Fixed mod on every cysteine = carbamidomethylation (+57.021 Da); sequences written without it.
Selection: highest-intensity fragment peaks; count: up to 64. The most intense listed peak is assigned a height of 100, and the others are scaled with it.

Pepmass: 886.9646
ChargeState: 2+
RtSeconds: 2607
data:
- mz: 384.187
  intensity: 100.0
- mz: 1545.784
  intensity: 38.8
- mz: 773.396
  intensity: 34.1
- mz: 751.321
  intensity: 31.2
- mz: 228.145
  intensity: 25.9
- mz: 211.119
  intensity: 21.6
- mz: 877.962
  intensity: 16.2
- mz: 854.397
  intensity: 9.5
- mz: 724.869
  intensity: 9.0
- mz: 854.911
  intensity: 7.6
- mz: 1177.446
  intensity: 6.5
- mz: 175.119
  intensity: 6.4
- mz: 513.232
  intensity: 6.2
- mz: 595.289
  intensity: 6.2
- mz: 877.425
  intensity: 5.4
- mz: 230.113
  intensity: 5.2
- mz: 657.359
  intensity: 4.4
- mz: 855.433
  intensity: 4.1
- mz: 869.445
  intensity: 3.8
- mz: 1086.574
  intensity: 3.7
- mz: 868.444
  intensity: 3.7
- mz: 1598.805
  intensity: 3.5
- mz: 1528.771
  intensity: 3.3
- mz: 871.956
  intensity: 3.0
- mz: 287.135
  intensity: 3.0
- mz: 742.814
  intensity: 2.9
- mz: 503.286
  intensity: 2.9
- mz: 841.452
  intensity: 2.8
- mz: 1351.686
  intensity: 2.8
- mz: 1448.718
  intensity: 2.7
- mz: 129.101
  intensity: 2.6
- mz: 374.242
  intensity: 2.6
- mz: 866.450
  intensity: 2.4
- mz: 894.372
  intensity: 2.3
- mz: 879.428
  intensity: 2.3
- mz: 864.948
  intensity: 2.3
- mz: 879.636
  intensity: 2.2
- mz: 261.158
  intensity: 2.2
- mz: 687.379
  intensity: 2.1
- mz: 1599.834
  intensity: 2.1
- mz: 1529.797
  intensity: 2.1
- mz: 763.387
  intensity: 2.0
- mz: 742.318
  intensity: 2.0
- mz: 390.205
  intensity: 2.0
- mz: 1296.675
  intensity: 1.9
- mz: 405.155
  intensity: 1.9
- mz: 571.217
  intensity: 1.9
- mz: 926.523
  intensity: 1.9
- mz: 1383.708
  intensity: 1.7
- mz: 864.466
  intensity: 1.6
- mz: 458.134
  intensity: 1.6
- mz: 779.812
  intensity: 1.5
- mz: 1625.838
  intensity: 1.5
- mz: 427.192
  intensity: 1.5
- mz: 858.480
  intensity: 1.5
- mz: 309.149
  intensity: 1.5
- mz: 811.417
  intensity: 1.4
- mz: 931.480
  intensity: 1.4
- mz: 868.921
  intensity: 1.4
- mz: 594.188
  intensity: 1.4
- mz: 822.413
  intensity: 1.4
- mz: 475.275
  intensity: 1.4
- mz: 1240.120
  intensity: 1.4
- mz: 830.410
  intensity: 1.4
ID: ARPPPFLFCPLSSQR
Estimated confidence: secure
Could also be: none
PTMs: only the fixed ones
Elemental formula: C81H125N23O20S
Error: -2.6 ppm
Intensity explained: 41%
Order taken from the database: A1-R2, P5-F8, P10-L11, S13-Q14
Peak identities: 175.119 [y1], 211.119 [b2-17], 228.145 [b2], 261.158 [int FL], 390.205 [y3], 405.155 [int FCP], 687.379 [y6], 724.869 [y12(2+)], 773.396 [y13(2+)], 877.962 [prec-18(2+)], 926.523 [b8], 1086.574 [b9], 1296.675 [b11], 1351.686 [y11], 1383.708 [b12], 1448.718 [y12], 1528.771 [y13-17], 1545.784 [y13], 1598.805 [b14]

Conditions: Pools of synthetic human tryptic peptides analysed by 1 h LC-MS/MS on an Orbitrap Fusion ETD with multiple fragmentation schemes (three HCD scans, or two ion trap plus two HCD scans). The method of fragmentation was HCD. These are synthetic peptides, not a digest.